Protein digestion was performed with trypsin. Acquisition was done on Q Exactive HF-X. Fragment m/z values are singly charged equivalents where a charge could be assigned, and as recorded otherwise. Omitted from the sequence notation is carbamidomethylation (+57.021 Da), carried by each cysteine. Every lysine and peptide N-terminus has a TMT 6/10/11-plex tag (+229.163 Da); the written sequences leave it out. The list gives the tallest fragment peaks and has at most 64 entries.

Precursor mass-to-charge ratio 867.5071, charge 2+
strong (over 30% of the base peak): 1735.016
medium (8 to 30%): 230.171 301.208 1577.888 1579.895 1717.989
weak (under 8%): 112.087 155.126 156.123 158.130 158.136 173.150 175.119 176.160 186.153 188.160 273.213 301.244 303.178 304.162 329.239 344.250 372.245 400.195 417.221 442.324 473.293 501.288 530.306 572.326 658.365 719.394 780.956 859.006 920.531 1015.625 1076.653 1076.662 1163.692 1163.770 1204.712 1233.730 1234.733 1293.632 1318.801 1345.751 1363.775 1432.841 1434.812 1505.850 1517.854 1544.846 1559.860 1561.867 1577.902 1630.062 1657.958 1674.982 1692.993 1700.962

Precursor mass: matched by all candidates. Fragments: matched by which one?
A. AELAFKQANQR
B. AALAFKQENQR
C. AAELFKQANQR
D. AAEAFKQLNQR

D, i.e. AAEAFKQLNQR. The number of matched b and y ions is 4 for A, 5 for B, 7 for C and 14 for D.

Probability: 0.99
Marked peaks: {"230.171": "whole tag", "301.208": "b1", "501.288": "b3", "175.119": "y1", "273.213": "a1", "372.245": "b2", "1204.712": "b7", "1234.733": "y8 isotope", "1233.730": "y8", "572.326": "b4", "1015.625": "y6", "530.306": "y4", "344.250": "a2", "473.293": "a3", "303.178": "y2", "658.365": "y5", "417.221": "y3", "719.394": "b5", "400.195": "y3-NH3", "1076.653": "b6", "112.087": "immonium R-NH3", "1345.751": "y9-NH3"}